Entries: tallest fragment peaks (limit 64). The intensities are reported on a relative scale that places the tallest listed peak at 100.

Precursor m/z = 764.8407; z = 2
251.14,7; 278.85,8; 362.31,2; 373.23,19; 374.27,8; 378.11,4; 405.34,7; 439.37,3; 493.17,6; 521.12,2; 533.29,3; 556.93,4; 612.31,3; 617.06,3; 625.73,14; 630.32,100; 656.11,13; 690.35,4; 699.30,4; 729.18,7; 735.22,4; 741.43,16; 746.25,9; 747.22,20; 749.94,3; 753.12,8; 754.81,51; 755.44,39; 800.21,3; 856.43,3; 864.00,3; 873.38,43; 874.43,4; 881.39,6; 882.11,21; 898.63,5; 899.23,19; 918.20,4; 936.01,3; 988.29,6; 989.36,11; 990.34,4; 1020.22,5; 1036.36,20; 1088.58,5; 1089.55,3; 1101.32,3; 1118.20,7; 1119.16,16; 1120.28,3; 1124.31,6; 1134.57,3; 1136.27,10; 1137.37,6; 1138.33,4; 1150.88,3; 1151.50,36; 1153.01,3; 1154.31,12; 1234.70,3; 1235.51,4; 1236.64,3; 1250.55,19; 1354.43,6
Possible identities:
- MFVDYNEPQTER - 0.99
PTMs: none
Molecular formula: C66H97N17O23S
Monoisotopic mass: 1527.6664 Da
Intensity explained: 57%
Peak labels:
251.14  a2
278.85  b2
378.11  b3
405.34  y3
493.17  b4
533.29  y4
612.31  y5-H2O
625.73  y10^2+
630.32  y5
656.11  b5
699.30  y11^2+
741.43  y6-H2O
755.44  p-H2O^2+
856.43  y7-NH3
873.38  y7
874.43  y7 isotope
881.39  b7-H2O
899.23  b7
1036.36  y8
1124.31  b9
1134.57  y9-NH3
1151.50  y9
1250.55  y10
1354.43  b11

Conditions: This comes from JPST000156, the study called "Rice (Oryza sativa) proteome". The sample under study is from Oryza sativa. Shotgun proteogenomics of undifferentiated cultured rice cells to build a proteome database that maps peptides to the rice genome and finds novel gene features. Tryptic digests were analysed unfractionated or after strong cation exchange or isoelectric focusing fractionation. Experimental condition: material: undifferentiated cultured cells; extract: tryptic digest; fraction: IEF fraction 1. Peptides were generated by digestion with trypsin. What were the spectra measured on? LTQ Orbitrap. Fragment masses are of low resolution, good to about 0.5 m/z.